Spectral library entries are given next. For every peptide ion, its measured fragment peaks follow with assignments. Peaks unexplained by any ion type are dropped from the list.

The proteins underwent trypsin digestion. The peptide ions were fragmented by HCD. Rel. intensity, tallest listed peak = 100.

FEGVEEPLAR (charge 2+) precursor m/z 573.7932
157.097[3] <internal GV>
175.119[12] <y(1)>
187.071[3] <internal EG>
199.107[6] <internal EP-CO>
227.102[9] <internal EP>
246.156[2] <y(2)>
249.123[55] <a(2)>
259.091[2] <internal EE>
268.129[2] <internal EGV-H2O>
277.118[33] <b(2)>
282.182[2] <internal PLA>
286.140[6] <internal EGV>
334.139[25] <b(3)>
439.267[9] <y(4)-NH3>
456.293[46] <y(4)>
585.334[26] <y(5)>
696.364[5] <y(6)-H2O>
714.376[47] <y(6)>
813.447[5] <y(7)>
870.467[100] <y(8)>
981.501[5] <y(9)-H2O>
999.508[10] <y(9)>
1000.508[11] <y(9) iso1>
ID confidence: 99%

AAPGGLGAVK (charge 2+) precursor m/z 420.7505
141.102[1] <internal AP-CO>
143.081[7] <b(2)>
143.118[5] <internal GL-CO>
147.112[22] <y(1)>
155.081[8] <internal PG>
169.097[1] <internal AP>
171.112[2] <internal GL>
212.102[6] <internal PGG>
226.118[7] <internal APG>
228.133[1] <internal GGL>
246.180[7] <y(2)>
299.170[1] <internal GLGA>
317.217[2] <y(3)>
325.186[12] <internal PGGL>
349.713[100] <y(8) 2+>
374.239[8] <y(4)>
382.209[4] <internal PGGLG>
453.245[21] <internal PGGLGA>
487.319[3] <y(5)>
544.343[13] <y(6)>
601.366[65] <y(7)>
698.418[23] <y(8)>
ID confidence: 99%

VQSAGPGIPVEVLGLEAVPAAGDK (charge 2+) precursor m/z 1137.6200
155.081[4] <internal GP>
228.134[8] <b(2)>
268.166[4] <internal PGI>
297.156[6] <b(3)-H2O>
315.166[5] <b(3)>
319.160[6] <y(3)>
325.186[5] <internal GPGI>
326.172[10] <internal PVE>
368.192[4] <b(4)-H2O>
390.199[9] <y(4)>
412.181[7] <internal PAAGD>
425.241[12] <internal PVEV>
443.225[4] <b(5)>
538.326[9] <internal PVEVL>
540.275[6] <b(6)>
558.288[100] <y(6)>
579.292[5] <b(7)-H2O>
595.345[4] <internal PVEVLG>
597.297[8] <b(7)>
657.355[13] <y(7)>
682.391[11] <a(8)>
692.376[14] <b(8)-H2O>
710.384[22] <b(8)>
728.394[12] <y(8)>
857.437[12] <y(9)>
970.525[5] <y(10)>
1027.544[18] <y(11)>
1140.624[11] <y(12)>
1239.703[4] <y(13)>
1368.738[6] <y(14)>
1564.860[75] <y(16)>
1565.860[83] <y(16) iso1>
ID confidence: 99%